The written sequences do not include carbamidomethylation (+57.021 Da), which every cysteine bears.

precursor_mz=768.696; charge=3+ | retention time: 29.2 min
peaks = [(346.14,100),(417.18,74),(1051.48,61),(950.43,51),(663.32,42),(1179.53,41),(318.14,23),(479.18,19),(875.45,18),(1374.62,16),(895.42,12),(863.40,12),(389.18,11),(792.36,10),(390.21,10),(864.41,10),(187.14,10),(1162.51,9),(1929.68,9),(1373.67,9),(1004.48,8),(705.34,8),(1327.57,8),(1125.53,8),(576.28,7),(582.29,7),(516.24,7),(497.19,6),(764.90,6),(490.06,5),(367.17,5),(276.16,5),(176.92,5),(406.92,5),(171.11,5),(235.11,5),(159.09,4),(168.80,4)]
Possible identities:
#1 [Gln->pyro-Glu]-QAYAVSEKAGHQTSAESWGTGR	0.99
Mods: cyclisation to pyroglutamate on the N-terminus
Formula: C98H146N30O35
Monoisotopic mass: 2303.0567 Da
Matched intensity: 74%
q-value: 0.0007
Measured neutral mass: 2303.066 Da
Annotated peaks:
159.09 Imm-W
171.11 internal AV
235.11 internal AY
318.14 a3
346.14 b3
367.17 internal HQT
389.18 a4
390.21 y4
417.18 b4
516.24 b5
576.28 y5
663.32 y6
792.36 y7
863.40 y8
950.43 y9
1051.48 y10
1125.53 b11
1162.51 y11-NH3
1179.53 y11

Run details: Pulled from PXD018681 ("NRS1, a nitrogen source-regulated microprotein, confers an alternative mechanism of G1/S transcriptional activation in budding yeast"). The sample originates from Saccharomyces cerevisiae. Sample details: strain: S288C (BY4741); material: cells; extract: anti-MYC immunoprecipitate. The digest was prepared with trypsin. The instrument in this experiment was Q Exactive HF.